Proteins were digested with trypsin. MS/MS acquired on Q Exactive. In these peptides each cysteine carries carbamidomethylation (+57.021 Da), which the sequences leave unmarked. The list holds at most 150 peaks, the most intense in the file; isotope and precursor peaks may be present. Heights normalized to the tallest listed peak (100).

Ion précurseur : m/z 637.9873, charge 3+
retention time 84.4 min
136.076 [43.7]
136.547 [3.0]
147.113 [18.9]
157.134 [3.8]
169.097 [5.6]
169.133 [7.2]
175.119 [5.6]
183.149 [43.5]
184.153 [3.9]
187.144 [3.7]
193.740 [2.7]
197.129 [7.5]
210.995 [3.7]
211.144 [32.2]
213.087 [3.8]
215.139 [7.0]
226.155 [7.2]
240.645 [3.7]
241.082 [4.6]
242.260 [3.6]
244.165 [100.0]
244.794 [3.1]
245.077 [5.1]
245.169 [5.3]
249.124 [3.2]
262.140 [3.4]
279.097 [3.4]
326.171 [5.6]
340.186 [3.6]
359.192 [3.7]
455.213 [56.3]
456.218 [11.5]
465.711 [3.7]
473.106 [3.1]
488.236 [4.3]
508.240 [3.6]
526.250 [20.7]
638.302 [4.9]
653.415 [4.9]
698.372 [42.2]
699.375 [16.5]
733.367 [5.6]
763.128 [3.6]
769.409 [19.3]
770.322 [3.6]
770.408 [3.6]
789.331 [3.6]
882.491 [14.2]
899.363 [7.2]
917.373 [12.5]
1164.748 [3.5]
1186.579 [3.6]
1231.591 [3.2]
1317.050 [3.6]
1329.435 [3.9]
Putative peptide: LTEEEADELLAPIEDPK, firm
Precursor mass error: +2.1 ppm
Share of listed intensity explained: 73%
Labelled peaks:
y1: 147.113
y2: 244.165
y3: 359.192
y4: 488.236
y6: 698.372
y7: 769.409
y8: 882.491
b2: 215.139
b8: 917.373
y2-H2O: 226.155
b2-H2O: 197.129
b3-H2O: 326.171
b4-H2O: 455.213
b7-H2O: 770.322
b8-H2O: 899.363
a2: 187.144
int. AP: 169.097
int. PI-CO: 183.149
int. PI: 211.144
int. DP: 213.087
int. DE: 245.077
int. PIE: 340.186
int. PI-CO M+1: 184.153
y2 M+1: 245.169
b4-H2O M+1: 456.218
y6 M+1: 699.375
y7 M+1: 770.408